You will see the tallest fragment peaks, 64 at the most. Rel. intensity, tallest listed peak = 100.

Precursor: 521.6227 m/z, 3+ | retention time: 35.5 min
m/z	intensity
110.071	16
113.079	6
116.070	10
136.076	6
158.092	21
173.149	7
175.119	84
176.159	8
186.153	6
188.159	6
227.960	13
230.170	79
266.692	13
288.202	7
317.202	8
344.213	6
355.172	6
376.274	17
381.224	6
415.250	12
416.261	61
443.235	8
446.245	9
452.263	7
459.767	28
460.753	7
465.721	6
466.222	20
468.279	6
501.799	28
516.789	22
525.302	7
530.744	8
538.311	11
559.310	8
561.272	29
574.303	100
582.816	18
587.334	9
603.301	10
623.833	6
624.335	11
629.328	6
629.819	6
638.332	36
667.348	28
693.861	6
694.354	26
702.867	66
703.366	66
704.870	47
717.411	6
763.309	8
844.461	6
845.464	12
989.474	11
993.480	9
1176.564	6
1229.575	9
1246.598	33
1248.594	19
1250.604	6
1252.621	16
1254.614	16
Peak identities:
- y1 +R, 175.119
- y2 +I, 288.202
- y3 +Q, 416.261
- y6++ +K(tmt)ND, 501.799
- y7++ +D, 559.310
- y8++ +E, 623.833
- b1 +(tmt)-S, 317.202
- b2 +E, 446.245
- b3 +D, 561.272
- b4++ +K(tmt), 459.767
- b5++ +N, 516.789
- b6++ +D, 574.303
- b7++ +Q, 638.332
- y1-NH3, 158.092
- b7-H2O++, 629.328
- b7-NH3++, 629.819
- DK(tmt)N internal, 587.334
- intact tag, 230.170
Potential peptides:
#1 (tmt)-SEDK(tmt)NDQIR (high, 99%)
Molecular formula: C59[13C]8H113N17[15N]2O23 | Precursor mass error: -0.2 ppm | Matched intensity: 46%

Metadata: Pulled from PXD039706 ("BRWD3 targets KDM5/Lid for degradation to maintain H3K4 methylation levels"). Origin (species): Drosophila melanogaster. Protease for the digest: trypsin. Acquired on Orbitrap Fusion with HCD.